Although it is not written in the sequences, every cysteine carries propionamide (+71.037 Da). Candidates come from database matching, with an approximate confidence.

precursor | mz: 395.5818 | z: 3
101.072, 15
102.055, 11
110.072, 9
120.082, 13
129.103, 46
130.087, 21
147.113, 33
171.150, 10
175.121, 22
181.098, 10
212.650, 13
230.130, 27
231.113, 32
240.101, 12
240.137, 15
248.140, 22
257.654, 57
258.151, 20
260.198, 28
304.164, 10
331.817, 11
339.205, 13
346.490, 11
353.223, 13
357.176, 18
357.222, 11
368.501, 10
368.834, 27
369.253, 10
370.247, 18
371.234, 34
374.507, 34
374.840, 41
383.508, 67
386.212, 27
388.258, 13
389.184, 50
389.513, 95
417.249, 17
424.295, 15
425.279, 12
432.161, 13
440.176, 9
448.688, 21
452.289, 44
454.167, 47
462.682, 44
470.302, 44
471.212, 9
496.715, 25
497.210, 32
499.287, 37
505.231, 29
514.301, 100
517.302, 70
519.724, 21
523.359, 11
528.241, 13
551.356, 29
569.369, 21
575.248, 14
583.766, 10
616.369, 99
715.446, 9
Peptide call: EKLVVVEQLK
Match confidence: very strong
Elemental formula: C54H97N13O16; Bond coverage: 8 of 9; Protein match: Serine--tRNA ligase (serS, A0A1M6LFE2); Protein positions: 39-48; Order not shown by the fragments: E1-K2
Fragment assignments:
101.07,imm(Q)
102.06,a1
129.10,y1-18
130.09,y1-17
147.11,y1
240.14,b2-18
258.15,b2
260.20,y2
353.22,b3-18
370.25,y3-18
371.23,b3
388.26,y3
452.29,b4-18
470.30,b4
499.29,y4-18
517.30,y4
551.36,b5-18
569.37,b5
616.37,y5
715.45,y6

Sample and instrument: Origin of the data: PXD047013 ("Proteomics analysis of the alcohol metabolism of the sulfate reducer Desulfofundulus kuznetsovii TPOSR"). Sample origin: Desulfofundulus sp. TPOSR. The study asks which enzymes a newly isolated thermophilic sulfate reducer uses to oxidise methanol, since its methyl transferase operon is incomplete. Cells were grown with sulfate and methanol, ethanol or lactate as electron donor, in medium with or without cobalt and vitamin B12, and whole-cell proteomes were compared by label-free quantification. Sample conditions: strain: TPOSR (DSM 110707); genome: GCF_011393055.1; material: cells; treatment: lactate (20 mM) as electron donor; time: mid-exponential phase. enzyme=trypsin. The peptide ions were fragmented by HCD; the mass spectrometer was Orbitrap Exploris 480.